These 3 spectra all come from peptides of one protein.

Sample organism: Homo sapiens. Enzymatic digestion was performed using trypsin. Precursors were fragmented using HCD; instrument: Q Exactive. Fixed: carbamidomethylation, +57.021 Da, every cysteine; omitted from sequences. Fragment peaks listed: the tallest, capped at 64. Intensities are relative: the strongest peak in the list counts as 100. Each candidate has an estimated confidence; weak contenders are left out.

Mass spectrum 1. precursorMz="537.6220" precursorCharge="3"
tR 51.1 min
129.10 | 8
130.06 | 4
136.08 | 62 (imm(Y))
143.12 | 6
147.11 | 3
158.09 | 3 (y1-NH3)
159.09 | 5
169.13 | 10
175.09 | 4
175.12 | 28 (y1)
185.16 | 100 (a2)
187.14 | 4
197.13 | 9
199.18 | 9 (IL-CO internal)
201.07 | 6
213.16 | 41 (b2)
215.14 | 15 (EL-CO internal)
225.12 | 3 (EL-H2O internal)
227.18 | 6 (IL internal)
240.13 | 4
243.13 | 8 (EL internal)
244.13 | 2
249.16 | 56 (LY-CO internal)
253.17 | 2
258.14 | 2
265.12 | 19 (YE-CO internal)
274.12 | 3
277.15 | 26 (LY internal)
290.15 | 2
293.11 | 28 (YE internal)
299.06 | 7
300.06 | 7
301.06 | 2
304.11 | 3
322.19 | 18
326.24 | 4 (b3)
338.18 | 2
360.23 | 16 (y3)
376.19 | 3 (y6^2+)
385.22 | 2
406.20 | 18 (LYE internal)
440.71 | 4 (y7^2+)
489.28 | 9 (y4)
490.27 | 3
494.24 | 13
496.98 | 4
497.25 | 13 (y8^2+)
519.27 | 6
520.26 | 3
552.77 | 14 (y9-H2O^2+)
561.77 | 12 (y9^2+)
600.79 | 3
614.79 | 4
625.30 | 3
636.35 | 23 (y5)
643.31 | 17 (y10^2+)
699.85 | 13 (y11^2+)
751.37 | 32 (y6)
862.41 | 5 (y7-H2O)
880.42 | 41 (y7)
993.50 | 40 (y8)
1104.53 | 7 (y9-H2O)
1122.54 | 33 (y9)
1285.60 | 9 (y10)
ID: VILYELEN[Deamidated]FQ[Deamidated]GKR, probability 99%

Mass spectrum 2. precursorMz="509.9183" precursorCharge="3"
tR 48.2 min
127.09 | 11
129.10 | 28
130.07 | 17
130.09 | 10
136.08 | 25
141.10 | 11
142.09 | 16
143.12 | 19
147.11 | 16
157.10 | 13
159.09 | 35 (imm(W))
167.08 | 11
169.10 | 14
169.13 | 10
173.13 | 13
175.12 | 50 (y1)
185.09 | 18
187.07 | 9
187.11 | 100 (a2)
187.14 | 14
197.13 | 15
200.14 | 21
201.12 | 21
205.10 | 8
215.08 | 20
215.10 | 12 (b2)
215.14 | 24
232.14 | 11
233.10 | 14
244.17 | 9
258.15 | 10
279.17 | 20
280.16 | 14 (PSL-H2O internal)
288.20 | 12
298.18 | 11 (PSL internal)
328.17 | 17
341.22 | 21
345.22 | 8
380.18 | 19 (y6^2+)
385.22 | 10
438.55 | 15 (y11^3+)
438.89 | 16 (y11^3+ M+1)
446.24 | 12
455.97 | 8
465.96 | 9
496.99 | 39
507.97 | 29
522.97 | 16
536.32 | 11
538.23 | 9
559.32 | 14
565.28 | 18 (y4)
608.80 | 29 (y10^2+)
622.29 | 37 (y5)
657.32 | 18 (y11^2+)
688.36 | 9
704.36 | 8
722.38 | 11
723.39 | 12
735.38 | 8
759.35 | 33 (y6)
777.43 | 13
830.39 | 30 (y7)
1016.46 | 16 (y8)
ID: DVPSLWAHGFQDR, probability 99%

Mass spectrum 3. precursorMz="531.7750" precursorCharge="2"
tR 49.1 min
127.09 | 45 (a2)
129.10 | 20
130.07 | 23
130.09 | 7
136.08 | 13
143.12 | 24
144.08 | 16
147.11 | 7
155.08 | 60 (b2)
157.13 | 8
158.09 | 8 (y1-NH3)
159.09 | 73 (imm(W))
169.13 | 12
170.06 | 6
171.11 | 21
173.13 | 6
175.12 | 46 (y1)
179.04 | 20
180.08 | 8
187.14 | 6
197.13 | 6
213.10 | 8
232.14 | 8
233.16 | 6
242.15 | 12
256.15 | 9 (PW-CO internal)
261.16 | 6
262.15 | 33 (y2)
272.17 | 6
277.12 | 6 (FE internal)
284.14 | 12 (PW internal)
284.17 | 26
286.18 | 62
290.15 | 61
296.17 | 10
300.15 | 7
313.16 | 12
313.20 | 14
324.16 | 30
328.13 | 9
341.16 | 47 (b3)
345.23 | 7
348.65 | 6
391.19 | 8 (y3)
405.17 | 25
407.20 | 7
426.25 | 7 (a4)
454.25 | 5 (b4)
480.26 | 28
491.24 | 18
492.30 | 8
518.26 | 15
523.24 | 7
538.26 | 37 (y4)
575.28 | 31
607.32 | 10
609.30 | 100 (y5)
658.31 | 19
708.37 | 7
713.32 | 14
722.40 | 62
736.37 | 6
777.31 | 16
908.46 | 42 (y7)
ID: GPWLAFESR, probability 99%

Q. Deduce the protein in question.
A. Beta-crystallin B3 (CRYBB3, P26998).

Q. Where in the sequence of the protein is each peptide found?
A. VILYELENFQGKR (26-38), GPWLAFESR (64-72), DVPSLWAHGFQDR (135-147).

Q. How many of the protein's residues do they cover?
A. That is 35 of 211 residues, so 17%.